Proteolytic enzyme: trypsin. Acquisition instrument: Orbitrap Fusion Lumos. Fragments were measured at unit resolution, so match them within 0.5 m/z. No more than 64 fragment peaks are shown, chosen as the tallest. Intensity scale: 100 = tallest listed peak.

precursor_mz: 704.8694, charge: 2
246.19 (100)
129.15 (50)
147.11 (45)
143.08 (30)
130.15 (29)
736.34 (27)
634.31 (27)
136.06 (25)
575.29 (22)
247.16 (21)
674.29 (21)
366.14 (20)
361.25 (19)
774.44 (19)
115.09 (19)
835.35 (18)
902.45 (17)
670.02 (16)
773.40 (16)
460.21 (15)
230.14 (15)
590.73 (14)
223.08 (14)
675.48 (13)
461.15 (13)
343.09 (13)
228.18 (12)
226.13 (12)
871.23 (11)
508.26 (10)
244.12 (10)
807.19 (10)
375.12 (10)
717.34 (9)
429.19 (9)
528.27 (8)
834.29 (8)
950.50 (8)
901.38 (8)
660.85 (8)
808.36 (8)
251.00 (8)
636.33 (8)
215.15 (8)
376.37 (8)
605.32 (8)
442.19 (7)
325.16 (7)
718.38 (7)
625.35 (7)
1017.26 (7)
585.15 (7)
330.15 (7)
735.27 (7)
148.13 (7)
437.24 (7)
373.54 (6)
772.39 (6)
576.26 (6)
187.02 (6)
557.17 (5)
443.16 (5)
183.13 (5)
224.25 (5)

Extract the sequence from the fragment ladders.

The precursor ion (m/z 704.8694, charge 2+) has a neutral mass of 1407.724 Da.

Series: y; read from: C-terminus; start: water plus a proton (19.018):
y1 147.11: +128.09 = K/Q
y2 246.19: +99.08 = V
y3 361.25: +115.06 = D
y4 460.21: +98.96 = V
y5 575.29: +115.08 = D
y6 674.29: +99.00 = V
y7 773.40: +99.11 = V
y8 901.38: +127.98 = K/Q
Step from the final y ion to the whole peptide (MH+): 507.35 = a stretch that the mass alone does not identify

The b series goes from the N-terminus, and its starting value is a proton (1.007):
b2 143.08: +142.07 = a gap consistent with A + A
b3 230.14: +87.06 = S
b5 508.26: +278.12 = a gap (could be D + Y, or F + M, or M + M(+15.99), in either order)
b6 636.33: +128.07 = K/Q
b7 735.27: +98.94 = V
b8 834.29: +99.02 = V

Together the steps give (142.07 Da)S(278.12 Da)(K/Q)VVDVDV(K/Q), with each open stretch written as its mass.

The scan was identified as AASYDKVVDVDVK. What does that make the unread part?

Gap 142.07 -> AA (142.074)
Gap 278.12 -> YD (278.090)
The peptide's calculated mass is 1407.725 Da.

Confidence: confident, 99%
Assignments:
115.09 a2
129.15 y1-H2O
136.06 immonium Y
143.08 b2
147.11 y1
228.18 y2-H2O
230.14 b3
246.19 y2
361.25 y3
375.12 b4-H2O
460.21 y4
508.26 b5
575.29 y5
576.26 y5 iso1
636.33 b6
674.29 y6
717.34 b7-H2O
735.27 b7
773.40 y7
834.29 b8
901.38 y8